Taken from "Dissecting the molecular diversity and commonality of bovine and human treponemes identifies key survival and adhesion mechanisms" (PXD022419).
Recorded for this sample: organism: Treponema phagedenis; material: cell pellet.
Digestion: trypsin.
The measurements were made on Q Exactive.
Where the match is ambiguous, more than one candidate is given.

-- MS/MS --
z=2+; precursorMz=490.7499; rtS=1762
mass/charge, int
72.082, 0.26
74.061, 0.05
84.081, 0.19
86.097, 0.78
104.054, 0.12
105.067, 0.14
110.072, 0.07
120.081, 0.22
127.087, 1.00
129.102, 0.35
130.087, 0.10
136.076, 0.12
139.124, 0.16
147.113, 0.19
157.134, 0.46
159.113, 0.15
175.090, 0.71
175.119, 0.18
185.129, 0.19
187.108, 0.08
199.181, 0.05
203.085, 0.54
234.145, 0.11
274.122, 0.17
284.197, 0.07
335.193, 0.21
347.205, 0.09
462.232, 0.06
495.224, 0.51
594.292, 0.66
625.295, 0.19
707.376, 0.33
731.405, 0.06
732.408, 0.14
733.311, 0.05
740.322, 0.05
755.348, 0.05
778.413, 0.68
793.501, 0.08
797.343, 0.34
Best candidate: AMAIVC[+57.0215]TSK (0.99)
PTMs: carbamidomethylation on C6
Formula: C40H73N11O13S2
Error: +2.2 ppm
Share of listed intensity explained: 67%
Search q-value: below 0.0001
Protein: Phosphoribosylamine--glycine ligase (purD, A0A0B7GZP3)
Protein positions: 327-335
Residues whose order the peaks leave open: A1-M2
Identified fragments: 147.113 is y(1) +K, 234.145 is y(2) +S, 335.193 is y(3) +T, 495.224 is y(4) +C[+57.0215], 594.292 is y(5) +V, 707.376 is y(6) +I, 778.413 is y(7) +A, 203.085 is b(2) +AM, 274.122 is b(3) +A, 129.102 is y(1)-H2O, 130.087 is y(1)-NH3, 175.090 is a(2), 157.134 is AI-CO internal, 185.129 is AI internal, 284.197 is AIV internal, 72.082 is immonium V, 74.061 is immonium T, 84.081 is immonium K-NH3, 86.097 is immonium L/I, 104.054 is immonium M